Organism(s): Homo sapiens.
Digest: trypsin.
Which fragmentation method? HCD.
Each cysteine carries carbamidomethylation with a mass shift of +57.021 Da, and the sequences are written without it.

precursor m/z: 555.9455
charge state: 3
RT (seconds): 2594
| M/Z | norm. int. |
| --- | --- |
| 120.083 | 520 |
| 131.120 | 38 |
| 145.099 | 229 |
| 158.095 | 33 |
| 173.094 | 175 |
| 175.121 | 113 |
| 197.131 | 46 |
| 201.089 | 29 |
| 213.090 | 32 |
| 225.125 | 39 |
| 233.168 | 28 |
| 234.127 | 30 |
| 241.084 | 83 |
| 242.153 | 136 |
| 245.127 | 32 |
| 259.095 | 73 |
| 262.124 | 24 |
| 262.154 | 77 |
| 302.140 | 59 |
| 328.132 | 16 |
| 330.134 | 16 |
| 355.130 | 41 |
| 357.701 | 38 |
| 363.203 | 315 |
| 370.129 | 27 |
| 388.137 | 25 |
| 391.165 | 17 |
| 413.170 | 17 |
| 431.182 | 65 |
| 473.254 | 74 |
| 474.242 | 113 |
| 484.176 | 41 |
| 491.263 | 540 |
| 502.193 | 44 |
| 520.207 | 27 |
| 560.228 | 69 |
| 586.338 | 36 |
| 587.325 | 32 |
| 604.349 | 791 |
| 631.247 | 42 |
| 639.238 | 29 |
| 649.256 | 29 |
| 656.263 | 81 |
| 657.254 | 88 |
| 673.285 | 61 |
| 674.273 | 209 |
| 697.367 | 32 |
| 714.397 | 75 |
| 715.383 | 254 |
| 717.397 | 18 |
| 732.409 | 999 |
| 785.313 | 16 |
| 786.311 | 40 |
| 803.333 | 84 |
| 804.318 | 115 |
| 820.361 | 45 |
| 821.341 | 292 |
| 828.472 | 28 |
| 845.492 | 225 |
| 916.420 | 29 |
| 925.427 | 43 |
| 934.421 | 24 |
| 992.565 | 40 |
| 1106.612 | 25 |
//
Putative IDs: {"TAEEQ[Deamidated]NFLQLQTSR": "very strong, 98%"}
Modified residues: deamidation on Q5
Chemical formula: C70H112N20O27
Calculated mass: 1664.8006 Da
Source protein: C-type lectin domain family 4 member M (CLEC4M, Q9H2X3)
Location: 308-321
Neutral mass: 1664.815 Da
Assigned peaks: 120.08: F immonium | 145.10: a2 | 158.10: y1-NH3 | 173.09: b2 | 175.12: y1 | 201.09: internal AE | 234.13: internal NF-CO | 241.08: internal EE-H2O | 242.15: internal LQ | 245.13: y2-NH3 | 259.10: internal EE | 262.12: internal NF | 262.15: y2 | 302.14: b3 | 330.13: internal AEE | 357.70: y6-H2O++ | 363.20: y3 | 370.13: internal EEQ[Deamidated]-H2O | 388.14: internal EEQ[Deamidated] | 391.17: internal Q[Deamidated]NF | 413.17: b4-H2O | 431.18: b4 | 473.25: y4-H2O | 491.26: y4 | 520.21: internal EQ[Deamidated]NF | 560.23: b5 | 586.34: y5-H2O | 587.33: y5-NH3 | 604.35: y5 | 656.26: b6-H2O | 674.27: b6 | 714.40: y6-H2O | 715.38: y6-NH3 | 732.41: y6 | 803.33: b7-H2O | 804.32: b7-NH3 | 821.34: b7 | 828.47: y7-NH3 | 845.49: y7 | 916.42: b8-H2O | 934.42: b8 | 992.57: y8 | 1106.61: y9